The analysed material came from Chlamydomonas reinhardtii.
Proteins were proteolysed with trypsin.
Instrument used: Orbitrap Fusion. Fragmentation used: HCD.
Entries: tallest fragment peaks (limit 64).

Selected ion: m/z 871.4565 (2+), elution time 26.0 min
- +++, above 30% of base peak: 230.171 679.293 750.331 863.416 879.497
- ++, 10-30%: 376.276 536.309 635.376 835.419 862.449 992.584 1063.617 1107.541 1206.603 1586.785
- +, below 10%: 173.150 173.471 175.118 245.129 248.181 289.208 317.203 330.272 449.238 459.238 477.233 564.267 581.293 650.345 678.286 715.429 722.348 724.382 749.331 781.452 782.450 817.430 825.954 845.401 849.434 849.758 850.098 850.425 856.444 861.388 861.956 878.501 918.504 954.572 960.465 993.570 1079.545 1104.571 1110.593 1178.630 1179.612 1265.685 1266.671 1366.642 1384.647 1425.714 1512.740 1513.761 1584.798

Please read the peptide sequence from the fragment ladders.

Precursor m/z 871.4565, charge 2+, neutral mass 1740.898 Da.

Series: y; read from: C-terminus; start: water plus a proton (19.018):
y1 376.276: +357.258 = K(+229.16)
y2 536.309: +160.033 = C(+57.02)
y3 635.376: +99.067 = V
y4 782.450: +147.074 = F
y5 879.497: +97.047 = P
y6 992.584: +113.087 = L/I
y7 1063.617: +71.033 = A
y9 1265.685: +202.068 = tentatively A + M, or D + S, order unknown
y10 1425.714: +160.029 = C(+57.02)
Remaining mass between the last y ion and MH+: 316.19 = S with the terminal +229.16

b ions read from the N-terminal end; the starting point is a proton (1.007):
b1 317.203: +316.196 = S with the terminal +229.16
b2 477.233: +160.030 = C(+57.02)
b3 564.267: +87.034 = S
b4 679.293: +115.026 = D
b5 750.331: +71.038 = A
b6 863.416: +113.085 = L/I
b7 960.465: +97.049 = P
b8 1107.541: +147.076 = F
b9 1206.603: +99.062 = V
b10 1366.642: +160.039 = C(+57.02)
How far from the last b ion to MH+ minus water? 357.25 = K(+229.16)

Answer: the peptide is [+229.1629]-SC[+57.0215]SDALPFVC[+57.0215]K[+229.1629], with calculated mass 1740.894 Da. The masses do not tell L from I, so that choice is not read from the ladders.

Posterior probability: 0.99
Fragment ions: 230.171 is intact tag; 245.129 is internal PF; 289.208 is a1; 317.203 is b1; 376.276 is y1; 449.238 is a2; 477.233 is b2; 536.309 is y2; 564.267 is b3; 635.376 is y3; 679.293 is b4; 750.331 is b5; 782.450 is y4; 835.419 is a6; 845.401 is b6-H2O; 862.449 is prec-H2O++; 863.416 is b6; 879.497 is y5; 960.465 is b7; 992.584 is y6; 1063.617 is y7; 1079.545 is a8; 1107.541 is b8; 1206.603 is b9; 1265.685 is y9; 1366.642 is b10; 1425.714 is y10